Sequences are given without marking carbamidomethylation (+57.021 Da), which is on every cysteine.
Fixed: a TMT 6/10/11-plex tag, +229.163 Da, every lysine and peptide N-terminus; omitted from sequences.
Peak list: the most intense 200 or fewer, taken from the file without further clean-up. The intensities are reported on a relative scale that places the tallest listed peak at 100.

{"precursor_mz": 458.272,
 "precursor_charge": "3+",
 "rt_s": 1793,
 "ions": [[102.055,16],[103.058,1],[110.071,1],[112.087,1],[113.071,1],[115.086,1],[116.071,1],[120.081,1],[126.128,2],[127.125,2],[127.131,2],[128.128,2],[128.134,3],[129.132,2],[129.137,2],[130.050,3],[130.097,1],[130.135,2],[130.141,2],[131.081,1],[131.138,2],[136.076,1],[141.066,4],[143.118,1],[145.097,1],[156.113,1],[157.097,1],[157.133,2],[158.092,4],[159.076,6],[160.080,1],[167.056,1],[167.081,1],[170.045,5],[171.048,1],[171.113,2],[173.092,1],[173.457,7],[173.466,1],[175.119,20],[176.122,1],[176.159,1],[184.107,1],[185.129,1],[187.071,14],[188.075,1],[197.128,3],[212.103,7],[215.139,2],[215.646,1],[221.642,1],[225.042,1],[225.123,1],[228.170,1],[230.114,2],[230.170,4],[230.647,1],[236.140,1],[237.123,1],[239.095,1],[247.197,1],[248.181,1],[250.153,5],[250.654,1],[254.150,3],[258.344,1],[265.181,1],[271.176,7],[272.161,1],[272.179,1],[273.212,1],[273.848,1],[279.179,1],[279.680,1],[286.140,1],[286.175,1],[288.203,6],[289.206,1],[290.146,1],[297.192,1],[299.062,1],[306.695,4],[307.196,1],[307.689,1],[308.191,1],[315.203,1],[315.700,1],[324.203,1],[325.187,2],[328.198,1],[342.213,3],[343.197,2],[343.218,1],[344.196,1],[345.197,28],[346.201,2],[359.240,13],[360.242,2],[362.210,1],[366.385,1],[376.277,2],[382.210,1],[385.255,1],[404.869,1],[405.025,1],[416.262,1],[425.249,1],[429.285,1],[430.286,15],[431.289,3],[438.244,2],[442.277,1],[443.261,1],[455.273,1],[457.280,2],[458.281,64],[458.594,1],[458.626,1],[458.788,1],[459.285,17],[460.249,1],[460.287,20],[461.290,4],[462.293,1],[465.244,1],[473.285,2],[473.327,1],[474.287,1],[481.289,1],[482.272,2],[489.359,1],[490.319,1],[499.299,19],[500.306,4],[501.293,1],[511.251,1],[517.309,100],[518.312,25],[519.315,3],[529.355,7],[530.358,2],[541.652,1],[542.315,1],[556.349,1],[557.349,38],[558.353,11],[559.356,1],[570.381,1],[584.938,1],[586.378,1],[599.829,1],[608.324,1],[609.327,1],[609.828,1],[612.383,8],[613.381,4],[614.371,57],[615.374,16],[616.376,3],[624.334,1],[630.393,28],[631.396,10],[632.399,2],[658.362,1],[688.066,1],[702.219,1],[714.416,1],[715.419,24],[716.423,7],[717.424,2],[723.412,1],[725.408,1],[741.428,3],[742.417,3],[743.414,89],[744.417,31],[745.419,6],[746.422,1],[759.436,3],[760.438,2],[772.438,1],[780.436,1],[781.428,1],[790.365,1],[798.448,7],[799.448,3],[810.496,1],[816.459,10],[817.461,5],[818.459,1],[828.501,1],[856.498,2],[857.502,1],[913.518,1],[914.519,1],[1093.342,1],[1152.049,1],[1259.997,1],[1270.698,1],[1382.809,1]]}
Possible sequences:
#1 DLVGELGTALR (99%)
Mods: only the fixed ones
Theoretical neutral mass: 1371.7925 Da
Bond coverage: 9 of 10
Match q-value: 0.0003
Source protein: Tissue alpha-L-fucosidase (FUCA1, P04066)
Residues: 163-173
Taxon: Homo sapiens
Measured neutral mass: 1371.794 Da
Explained peaks: {"175.119": "y1", "288.203": "y2", "359.240": "y3", "460.287": "y4", "230.647": "y4²⁺", "517.309": "y5", "630.393": "y6", "315.700": "y6²⁺", "759.436": "y7", "816.459": "y8", "345.197": "b1", "557.349": "b3", "614.371": "b4", "743.414": "b5", "856.498": "b6", "913.518": "b7", "158.092": "y1-NH3", "271.176": "y2-NH3", "342.213": "y3-NH3", "442.277": "y4-H2O", "443.261": "y4-NH3", "221.642": "y4-H2O²⁺", "499.299": "y5-H2O", "250.153": "y5-H2O²⁺", "612.383": "y6-H2O", "306.695": "y6-H2O²⁺", "741.428": "y7-H2O", "798.448": "y8-H2O", "725.408": "b5-H2O", "430.286": "a2", "529.355": "a3", "586.378": "a4", "715.419": "a5", "828.501": "a6", "131.081": "int. GT-CO", "141.066": "int. GT-H2O", "143.118": "int. LG-CO", "145.097": "int. TA-CO", "157.097": "int. VG", "157.133": "int. AL-CO", "159.076": "int. GT", "171.113": "int. LG", "173.092": "int. TA", "185.129": "int. AL", "187.071": "int. GE", "212.103": "int. GTA-H2O", "230.114": "int. GTA", "254.150": "int. LGT-H2O", "272.161": "int. LGT", "286.140": "int. VGE", "286.175": "int. TAL", "343.197": "int. LGTA", "102.055": "E immonium", "112.087": "R-NH3 immonium", "230.170": "tag ion", "126.128": "tag reporter", "127.125": "tag reporter", "127.131": "tag reporter", "128.128": "tag reporter", "128.134": "tag reporter", "129.132": "tag reporter", "129.137": "tag reporter", "130.135": "tag reporter", "130.141": "tag reporter", "131.138": "tag reporter", "103.058": "E immonium 13C", "160.080": "int. GT 13C", "176.122": "y1 13C", "188.075": "int. GE 13C", "250.654": "y5-H2O²⁺ 13C", "272.179": "y2-NH3 13C", "289.206": "y2 13C", "307.196": "y6-H2O²⁺ 13C", "343.218": "y3-NH3 13C", "346.201": "b1 13C", "360.242": "y3 13C", "431.289": "a2 13C", "461.290": "y4 13C", "462.293": "y4 13C2", "500.306": "y5-H2O 13C", "518.312": "y5 13C", "519.315": "y5 13C2", "530.358": "a3 13C", "558.353": "b3 13C", "559.356": "b3 13C2", "613.381": "y6-H2O 13C", "615.374": "b4 13C", "616.376": "b4 13C2", "631.396": "y6 13C", "632.399": "y6 13C2", "716.423": "a5 13C", "717.424": "a5 13C2", "744.417": "b5 13C", "745.419": "b5 13C2", "746.422": "b5 13C3", "760.438": "y7 13C", "799.448": "y8-H2O 13C", "817.461": "y8 13C", "818.459": "y8 13C2", "857.502": "b6 13C", "914.519": "b7 13C"}

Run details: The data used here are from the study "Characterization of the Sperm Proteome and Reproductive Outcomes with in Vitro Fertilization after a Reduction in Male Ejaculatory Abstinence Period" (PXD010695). In terms of species, the sample is from Homo sapiens. Experimental condition: material: sperm from semen; clinical group: normal. Digestion protease: trypsin. Mass spectrometer Orbitrap Fusion, fragmentation HCD.